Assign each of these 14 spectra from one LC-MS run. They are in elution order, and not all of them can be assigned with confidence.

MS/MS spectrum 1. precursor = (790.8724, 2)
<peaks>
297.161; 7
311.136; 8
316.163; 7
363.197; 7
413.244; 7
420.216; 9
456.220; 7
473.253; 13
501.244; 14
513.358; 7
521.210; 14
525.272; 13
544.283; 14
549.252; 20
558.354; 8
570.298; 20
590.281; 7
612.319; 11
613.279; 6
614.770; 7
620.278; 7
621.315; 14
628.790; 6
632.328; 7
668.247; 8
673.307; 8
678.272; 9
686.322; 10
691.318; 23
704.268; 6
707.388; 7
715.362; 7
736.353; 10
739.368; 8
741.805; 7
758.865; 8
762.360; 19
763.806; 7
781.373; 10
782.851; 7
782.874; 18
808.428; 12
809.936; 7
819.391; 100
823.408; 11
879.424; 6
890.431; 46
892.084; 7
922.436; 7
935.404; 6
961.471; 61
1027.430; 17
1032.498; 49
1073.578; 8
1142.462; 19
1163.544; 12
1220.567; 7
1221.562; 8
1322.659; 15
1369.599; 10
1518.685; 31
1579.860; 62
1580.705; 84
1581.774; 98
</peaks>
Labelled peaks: y4 at 420.22, y9 at 819.39, y10 +A at 890.43, y11 +A at 961.47, y12 +A at 1032.50, y13 +M at 1163.54, y14 +G at 1220.57, b6 at 549.25, b7 +A at 620.28, b8 +A at 691.32, b9 +A at 762.36, b8-H2O at 673.31, y14 M+1 at 1221.56
Matches:
1) GGFVGMAAAPSGASTGSR - 0.90
Theoretical neutral mass: 1579.7413 Da | Share of listed intensity explained: 34% | Cleavages seen: 7 of 17

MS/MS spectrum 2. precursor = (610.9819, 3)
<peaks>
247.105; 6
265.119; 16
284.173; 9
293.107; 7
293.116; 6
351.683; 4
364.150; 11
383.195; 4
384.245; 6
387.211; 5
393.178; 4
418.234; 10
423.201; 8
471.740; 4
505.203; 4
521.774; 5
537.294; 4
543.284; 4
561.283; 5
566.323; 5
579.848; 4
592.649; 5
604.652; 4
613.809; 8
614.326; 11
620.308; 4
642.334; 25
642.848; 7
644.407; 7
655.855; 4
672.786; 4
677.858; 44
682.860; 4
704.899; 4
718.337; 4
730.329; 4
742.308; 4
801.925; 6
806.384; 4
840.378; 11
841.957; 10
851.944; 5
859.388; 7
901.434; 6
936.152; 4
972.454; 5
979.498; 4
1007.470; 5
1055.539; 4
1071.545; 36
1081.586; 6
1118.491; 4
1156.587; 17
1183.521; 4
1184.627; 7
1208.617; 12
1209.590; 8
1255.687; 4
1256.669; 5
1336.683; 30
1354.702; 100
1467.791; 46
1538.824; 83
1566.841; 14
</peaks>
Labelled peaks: y2 +HK at 284.17, y11^2 at 642.33, y12 +A at 1354.70, y12^2 at 677.86, y13 +I at 1467.79, y14 +A at 1538.82, b2 +EY at 293.12, b3 +A at 364.15, y12-H2O at 1336.68, a2 at 265.12
Matches:
1) EYAIANDRDSVTLVHK - 0.50

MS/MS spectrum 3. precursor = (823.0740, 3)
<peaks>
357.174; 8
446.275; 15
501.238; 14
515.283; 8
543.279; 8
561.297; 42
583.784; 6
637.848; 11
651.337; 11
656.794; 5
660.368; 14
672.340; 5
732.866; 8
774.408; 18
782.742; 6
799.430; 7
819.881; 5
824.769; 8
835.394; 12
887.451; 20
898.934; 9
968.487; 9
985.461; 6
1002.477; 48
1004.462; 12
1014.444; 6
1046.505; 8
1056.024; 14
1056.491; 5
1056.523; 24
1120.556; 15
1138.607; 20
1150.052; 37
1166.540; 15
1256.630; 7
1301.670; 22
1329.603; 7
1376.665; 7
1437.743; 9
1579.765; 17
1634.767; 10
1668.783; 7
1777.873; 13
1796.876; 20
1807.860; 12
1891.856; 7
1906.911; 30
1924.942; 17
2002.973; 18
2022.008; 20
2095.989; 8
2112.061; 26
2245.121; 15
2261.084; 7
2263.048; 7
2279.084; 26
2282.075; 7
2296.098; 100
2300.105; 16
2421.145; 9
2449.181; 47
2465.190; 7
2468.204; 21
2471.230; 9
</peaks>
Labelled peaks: y4 at 446.28, y5 +N[Deamidated] at 561.30, y6 +V at 660.37, y7 +N at 774.41, y10 +YDN at 1166.54, y10^2 at 583.78, y11 +Y at 1329.60, y14 +PLE at 1668.78, y15 +K at 1796.88, y15^2 at 898.93, y16 +Q at 1924.94, y18^2 +SV at 1056.02, y19^2 +E at 1120.56, b4 at 357.17, b6 +SV at 543.28, b8 +QK at 799.43, b11 +PLE at 1138.61, b12 +Y at 1301.67, b12^2 at 651.34, b13^2 +Y at 732.87, b14 +D at 1579.77, b16 +NN at 1807.86, b17 +V at 1906.91, y9-H2O at 985.46, y11-NH3^2 at 656.79, y20-H2O at 2279.08, b18-H2O^2 at 1002.48, a6 at 515.28, y18^2 M+1 at 1056.52
Matches:
1) AVGESVQKPLEYYDNNVN[Deamidated]GTLR - 0.98
Theoretical neutral mass: 2466.2027 Da | Share of listed intensity explained: 47% | Cleavages seen: 13 of 21

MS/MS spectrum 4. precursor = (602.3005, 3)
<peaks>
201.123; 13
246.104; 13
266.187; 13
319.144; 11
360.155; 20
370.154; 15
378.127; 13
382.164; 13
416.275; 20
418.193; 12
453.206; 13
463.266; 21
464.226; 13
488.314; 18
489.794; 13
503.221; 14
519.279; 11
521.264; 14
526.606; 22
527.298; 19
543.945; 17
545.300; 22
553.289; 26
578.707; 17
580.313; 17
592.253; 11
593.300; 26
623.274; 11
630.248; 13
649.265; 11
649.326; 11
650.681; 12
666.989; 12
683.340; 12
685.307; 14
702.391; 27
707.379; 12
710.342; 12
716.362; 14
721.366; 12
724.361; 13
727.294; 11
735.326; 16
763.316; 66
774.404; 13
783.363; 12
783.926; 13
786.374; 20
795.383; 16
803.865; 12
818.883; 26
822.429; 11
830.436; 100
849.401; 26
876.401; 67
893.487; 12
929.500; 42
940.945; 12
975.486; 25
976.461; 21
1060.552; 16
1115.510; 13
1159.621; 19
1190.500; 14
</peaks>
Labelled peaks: y4 at 545.30, y7 +EVG at 830.44, y8 +V at 929.50, b6 at 649.27, b7 +N at 763.32, b7^2 at 382.16, b8 +I at 876.40, b9 +V at 975.49, y4-H2O at 527.30
Matches:
1) GYSHGFNIVEVGEQIR - 0.65

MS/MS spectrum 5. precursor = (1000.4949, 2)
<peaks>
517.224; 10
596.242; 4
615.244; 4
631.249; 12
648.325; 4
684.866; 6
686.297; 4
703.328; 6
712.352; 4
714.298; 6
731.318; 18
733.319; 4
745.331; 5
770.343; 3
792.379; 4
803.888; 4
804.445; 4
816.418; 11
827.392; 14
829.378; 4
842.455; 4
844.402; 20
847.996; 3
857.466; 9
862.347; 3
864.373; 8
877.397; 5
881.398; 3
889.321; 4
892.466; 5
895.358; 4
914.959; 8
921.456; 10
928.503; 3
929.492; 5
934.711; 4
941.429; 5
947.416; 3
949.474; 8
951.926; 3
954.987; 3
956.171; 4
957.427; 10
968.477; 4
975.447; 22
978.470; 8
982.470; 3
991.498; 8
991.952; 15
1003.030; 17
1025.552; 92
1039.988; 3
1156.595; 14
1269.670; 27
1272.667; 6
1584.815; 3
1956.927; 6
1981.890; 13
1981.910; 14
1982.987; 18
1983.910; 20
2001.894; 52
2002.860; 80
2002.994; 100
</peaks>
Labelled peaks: y7 at 857.47, y8 +A at 928.50, y9 +P at 1025.55, y10 +M at 1156.60, y11 +L at 1269.67, y12^2 +V at 684.87, y14 +TD at 1584.82, b5 at 517.22, b7 +DV at 731.32, b8 +L at 844.40, b9 +M at 975.45, b7-NH3 at 714.30, b8-NH3 at 827.39, b9-H2O at 957.43, a7 at 703.33, precursor-H2O^2 at 991.50
Matches:
1) ATNETDVLMPAPITYAHR - 0.90
Theoretical neutral mass: 1998.9833 Da | Share of listed intensity explained: 34% | Cleavages seen: 8 of 17

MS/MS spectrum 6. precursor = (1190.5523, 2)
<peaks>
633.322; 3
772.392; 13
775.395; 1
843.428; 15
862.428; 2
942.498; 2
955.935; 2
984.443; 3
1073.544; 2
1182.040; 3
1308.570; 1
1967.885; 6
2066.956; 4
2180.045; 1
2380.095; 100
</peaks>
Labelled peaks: y8 at 772.39, y9 +A at 843.43, y10 +V at 942.50, y11 +M at 1073.54, y20^2 at 955.94, y21 +G at 1967.89, y21^2 at 984.44, y22 +V at 2066.96, y23 +I at 2180.05, b6 at 633.32, b9 +GAT at 862.43, precursor-NH3^2 at 1182.04
Matches:
1) AEIVGYGATSDGADMVAPSGEGAVR - 0.90
Theoretical neutral mass: 2379.1013 Da | Share of listed intensity explained: 35% | Cleavages seen: 10 of 24

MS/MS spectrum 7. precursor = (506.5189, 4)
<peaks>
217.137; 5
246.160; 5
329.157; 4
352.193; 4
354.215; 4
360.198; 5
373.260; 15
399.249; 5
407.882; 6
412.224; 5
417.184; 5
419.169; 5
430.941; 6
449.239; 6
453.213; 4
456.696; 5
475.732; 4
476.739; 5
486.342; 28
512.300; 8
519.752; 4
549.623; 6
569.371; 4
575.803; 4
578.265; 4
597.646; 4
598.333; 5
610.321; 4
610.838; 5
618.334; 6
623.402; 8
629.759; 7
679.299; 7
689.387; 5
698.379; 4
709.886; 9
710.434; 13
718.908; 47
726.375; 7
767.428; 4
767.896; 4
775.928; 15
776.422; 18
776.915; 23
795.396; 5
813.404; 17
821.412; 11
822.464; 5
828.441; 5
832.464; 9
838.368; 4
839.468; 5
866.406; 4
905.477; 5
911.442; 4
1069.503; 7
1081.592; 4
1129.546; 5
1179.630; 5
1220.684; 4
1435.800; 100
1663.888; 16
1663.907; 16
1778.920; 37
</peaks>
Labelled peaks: y3 +VVR at 373.26, y4 +I at 486.34, y5 +H at 623.40, y6 +S at 710.43, y7 +E at 839.47, y9 +LE at 1081.59, y12 +PTR at 1435.80, y13^2 +D at 775.93, y14 +I at 1663.91, y14^2 at 832.46, y15 +D at 1778.92, y10-NH3 at 1220.68, y10-NH3^2 at 610.84, y12-NH3^2 at 709.89, a2 at 217.14
Matches:
1) LMDIDPTRLEESHIVVR - 0.99
Theoretical neutral mass: 2022.0568 Da | Share of listed intensity explained: 44% | Cleavages seen: 10 of 16

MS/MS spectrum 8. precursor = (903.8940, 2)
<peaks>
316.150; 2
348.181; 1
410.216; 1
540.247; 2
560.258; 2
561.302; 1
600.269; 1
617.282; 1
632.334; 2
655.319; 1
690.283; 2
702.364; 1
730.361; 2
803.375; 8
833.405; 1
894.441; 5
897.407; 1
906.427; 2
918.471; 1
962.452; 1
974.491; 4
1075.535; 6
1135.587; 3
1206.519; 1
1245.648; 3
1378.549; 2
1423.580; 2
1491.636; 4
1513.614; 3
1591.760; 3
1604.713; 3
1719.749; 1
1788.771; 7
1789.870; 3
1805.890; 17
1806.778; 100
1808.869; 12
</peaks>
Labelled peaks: y4 at 540.25, y8 at 962.45, y10 +ED at 1206.52, y12 +GD at 1378.55, y13 +L at 1491.64, y14 +I at 1604.71, y15 +D at 1719.75, b3 +SDI at 316.15, b14 at 1513.61, precursor at 1806.78
Matches:
1) SDILGDEDHLGDMDFK - 0.90
Theoretical neutral mass: 1805.7778 Da | Share of listed intensity explained: 57% | Cleavages seen: 8 of 15

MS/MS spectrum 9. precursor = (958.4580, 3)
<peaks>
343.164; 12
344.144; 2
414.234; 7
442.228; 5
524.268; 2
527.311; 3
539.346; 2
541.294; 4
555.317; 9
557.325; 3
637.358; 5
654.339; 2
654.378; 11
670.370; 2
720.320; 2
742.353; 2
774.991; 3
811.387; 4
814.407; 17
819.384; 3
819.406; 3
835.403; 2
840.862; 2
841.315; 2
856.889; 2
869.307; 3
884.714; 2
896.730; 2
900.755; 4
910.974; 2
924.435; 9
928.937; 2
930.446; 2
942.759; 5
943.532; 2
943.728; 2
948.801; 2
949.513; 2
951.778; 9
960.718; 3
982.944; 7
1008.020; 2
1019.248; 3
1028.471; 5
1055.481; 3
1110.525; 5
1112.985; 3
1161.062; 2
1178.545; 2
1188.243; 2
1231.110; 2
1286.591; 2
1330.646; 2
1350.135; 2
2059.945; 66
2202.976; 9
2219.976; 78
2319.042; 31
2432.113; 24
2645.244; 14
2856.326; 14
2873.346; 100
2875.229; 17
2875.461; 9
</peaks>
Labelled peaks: y9 at 949.51, y17^2 at 924.44, y19 +PN[Deamidated] at 2059.95, y20 +C[Carbamidomethyl] at 2219.98, y21 +V at 2319.04, y22 +L at 2432.11, y24 +NV at 2645.24, b3 +IDN at 343.16, b4 +V at 442.23, b5 +L at 555.32, b6 +V at 654.38, b7 +C[Carbamidomethyl] at 814.41, b25^2 at 1350.14, y20-NH3 at 2202.98, b6-NH3 at 637.36, a4 at 414.23, precursor at 2873.35
Matches:
1) IDNVLVC[Carbamidomethyl]PN[Deamidated]SNC[Carbamidomethyl]ISHAEPVSSSFAVR - 0.85
Theoretical neutral mass: 2872.3484 Da | Share of listed intensity explained: 71% | Cleavages seen: 9 of 25

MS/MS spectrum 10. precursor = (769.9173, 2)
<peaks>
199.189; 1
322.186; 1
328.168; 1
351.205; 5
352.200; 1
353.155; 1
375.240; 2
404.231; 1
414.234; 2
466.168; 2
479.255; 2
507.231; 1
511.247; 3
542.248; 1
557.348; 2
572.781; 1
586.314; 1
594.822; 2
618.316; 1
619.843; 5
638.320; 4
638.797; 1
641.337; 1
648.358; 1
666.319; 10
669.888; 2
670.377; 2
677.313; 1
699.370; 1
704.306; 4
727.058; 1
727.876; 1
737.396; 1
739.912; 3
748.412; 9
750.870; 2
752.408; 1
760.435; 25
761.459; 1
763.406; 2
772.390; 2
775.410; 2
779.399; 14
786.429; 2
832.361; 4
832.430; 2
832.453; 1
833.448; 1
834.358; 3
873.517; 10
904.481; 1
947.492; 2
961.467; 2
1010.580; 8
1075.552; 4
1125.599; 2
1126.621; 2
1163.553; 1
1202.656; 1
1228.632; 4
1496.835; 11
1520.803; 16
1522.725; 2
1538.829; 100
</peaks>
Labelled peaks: y3 +GFK at 351.21, y7 at 760.44, y8 +I at 873.52, y9 +H at 1010.58, y10 +D at 1125.60, y11^2 +I at 619.84, b4 at 414.23, b6 +DH at 666.32, b7 +I at 779.40, b9 +PA at 947.49, b10 +Q at 1075.55, b11^2 +I at 594.82, b5-H2O at 511.25, b11-NH3^2 at 586.31, b12-NH3 at 1228.63, a6 at 638.32, precursor at 1538.83
Matches:
1) [Carbamyl]-GTVIDHIPAQIGFK - 0.80

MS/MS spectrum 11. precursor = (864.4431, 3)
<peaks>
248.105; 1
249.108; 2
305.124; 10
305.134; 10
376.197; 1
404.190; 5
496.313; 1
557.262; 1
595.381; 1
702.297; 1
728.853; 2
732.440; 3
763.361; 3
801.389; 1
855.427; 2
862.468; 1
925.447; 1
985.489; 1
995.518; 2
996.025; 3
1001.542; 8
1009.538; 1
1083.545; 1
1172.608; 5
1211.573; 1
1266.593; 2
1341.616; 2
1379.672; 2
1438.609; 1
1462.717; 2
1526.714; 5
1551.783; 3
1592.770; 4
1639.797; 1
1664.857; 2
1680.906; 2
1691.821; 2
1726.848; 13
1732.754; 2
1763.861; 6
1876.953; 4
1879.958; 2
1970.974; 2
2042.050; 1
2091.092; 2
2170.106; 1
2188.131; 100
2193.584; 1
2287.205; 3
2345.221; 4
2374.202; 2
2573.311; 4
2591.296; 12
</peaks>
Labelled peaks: y10 at 1001.54, y14^2 at 728.85, y17 +AVH at 1763.86, y18 +I at 1876.95, y19^2 +L at 995.52, y20 +T at 2091.09, y21 +P at 2188.13, y22 +V at 2287.21, y23^2 +G at 1172.61, b2 +[Carbamyl]-GF at 248.11, b3 +G at 305.12, b4 +V at 404.19, b23 at 2374.20, y21-H2O at 2170.11, a4 at 376.20, int(PTLIA) at 496.31, int(PTLIAV) at 595.38, y19^2 M+1 at 996.03
Matches:
1) [Carbamyl]-GFGVPTLIAVHPENDPKGEGMAIAK - 0.35

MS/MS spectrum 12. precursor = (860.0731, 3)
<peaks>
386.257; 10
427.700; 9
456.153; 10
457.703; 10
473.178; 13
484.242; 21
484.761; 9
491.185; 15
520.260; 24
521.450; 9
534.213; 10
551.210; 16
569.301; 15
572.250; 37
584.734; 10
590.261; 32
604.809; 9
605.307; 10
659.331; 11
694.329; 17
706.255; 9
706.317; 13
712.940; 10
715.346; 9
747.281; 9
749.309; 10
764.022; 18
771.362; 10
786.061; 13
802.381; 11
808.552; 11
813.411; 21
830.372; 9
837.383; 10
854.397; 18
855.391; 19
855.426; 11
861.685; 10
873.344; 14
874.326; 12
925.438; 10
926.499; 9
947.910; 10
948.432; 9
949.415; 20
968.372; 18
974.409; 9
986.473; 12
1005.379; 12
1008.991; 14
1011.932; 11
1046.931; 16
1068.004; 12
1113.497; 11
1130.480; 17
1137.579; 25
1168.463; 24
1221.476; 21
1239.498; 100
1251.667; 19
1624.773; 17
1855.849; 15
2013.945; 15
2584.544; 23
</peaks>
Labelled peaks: b5 at 491.19, b6 +V at 590.26, b11 at 1005.38, b12 +Y at 1168.46, b13 +A at 1239.50, b5-H2O at 473.18, b6-H2O at 572.25, b9-H2O at 873.34, b9-NH3 at 874.33, b13-H2O at 1221.48, precursor-NH3^3 at 854.40
Matches:
1) GM[Oxidation]NTAVGDEGGYAPNLGSNAEALAVIA - 0.60

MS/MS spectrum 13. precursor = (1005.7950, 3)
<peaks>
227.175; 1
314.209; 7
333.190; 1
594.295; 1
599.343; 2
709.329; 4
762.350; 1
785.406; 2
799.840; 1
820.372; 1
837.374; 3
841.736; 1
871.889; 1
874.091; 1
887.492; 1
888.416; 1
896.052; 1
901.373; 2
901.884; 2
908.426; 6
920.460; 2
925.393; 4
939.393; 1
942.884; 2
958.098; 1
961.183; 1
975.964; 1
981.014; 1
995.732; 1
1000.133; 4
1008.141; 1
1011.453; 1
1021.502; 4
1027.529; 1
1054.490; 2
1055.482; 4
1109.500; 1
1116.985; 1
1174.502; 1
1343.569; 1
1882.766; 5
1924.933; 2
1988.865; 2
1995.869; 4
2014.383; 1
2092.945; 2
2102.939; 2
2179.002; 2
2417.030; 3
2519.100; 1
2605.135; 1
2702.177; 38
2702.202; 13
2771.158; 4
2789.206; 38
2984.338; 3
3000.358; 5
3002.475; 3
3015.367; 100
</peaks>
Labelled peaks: y3 +SAR at 333.19, y5 +NF at 594.30, y6 +D at 709.33, y7 +Q at 837.37, y8 +A at 908.43, y9 +L at 1021.50, y15^2 at 901.88, y16 +W at 1988.87, y20 at 2417.03, y22 +ST at 2605.14, y23 +P at 2702.18, y24 +S at 2789.21, b2 +LL at 227.18, b3 +S at 314.21, b6 +PST at 599.34, b8 +AD at 785.41, b10 +EI at 1027.53, b19 at 2179.00, y7-NH3 at 820.37, y24-H2O at 2771.16, b22-NH3 at 2519.10, precursor-NH3^3 at 1000.13, precursor at 3015.37
Matches:
1) LLSPSTADEIWNEC[Carbamidomethyl]NELLAQDNFSAR + a sodium ion in place of a proton (+21.982 Da) (site open) - 0.90

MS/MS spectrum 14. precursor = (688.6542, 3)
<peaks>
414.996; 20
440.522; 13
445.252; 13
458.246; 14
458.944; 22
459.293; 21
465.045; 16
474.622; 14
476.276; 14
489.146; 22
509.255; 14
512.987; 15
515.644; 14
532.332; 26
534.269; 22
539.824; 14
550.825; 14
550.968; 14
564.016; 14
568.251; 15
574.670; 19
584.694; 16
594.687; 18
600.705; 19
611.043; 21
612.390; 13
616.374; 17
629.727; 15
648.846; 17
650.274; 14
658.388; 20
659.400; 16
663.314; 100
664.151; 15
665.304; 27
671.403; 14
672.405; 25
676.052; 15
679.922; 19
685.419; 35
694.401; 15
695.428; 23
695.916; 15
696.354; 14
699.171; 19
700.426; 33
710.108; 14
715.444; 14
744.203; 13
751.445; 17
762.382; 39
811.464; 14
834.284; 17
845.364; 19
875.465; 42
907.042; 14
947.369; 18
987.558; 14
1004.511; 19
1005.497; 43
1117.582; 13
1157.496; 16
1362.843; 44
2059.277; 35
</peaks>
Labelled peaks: y4 at 534.27, y5 +E at 663.31, y6 +V at 762.38, y7 +L at 875.47, y8 +E at 1004.51, y9 +L at 1117.58, b7 at 834.28, b8 +L at 947.37, int(DDEE) at 489.15
Matches:
1) DMVDDEELLELVEMEVR - 0.90
Theoretical neutral mass: 2062.9439 Da | Share of listed intensity explained: 22% | Cleavages seen: 7 of 16

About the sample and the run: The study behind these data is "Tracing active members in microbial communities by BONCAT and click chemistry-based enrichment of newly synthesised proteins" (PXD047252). Organisms in this study: Saccharomyces cerevisiae and Escherichia coli str. K-12 substr. W3110. Recorded for this sample: extract: newly synthesised protein eluate (amino acid-blocked streptavidin beads). Peptides were produced with trypsin as the protease. MS used: Bruker Daltonics timsTOF series.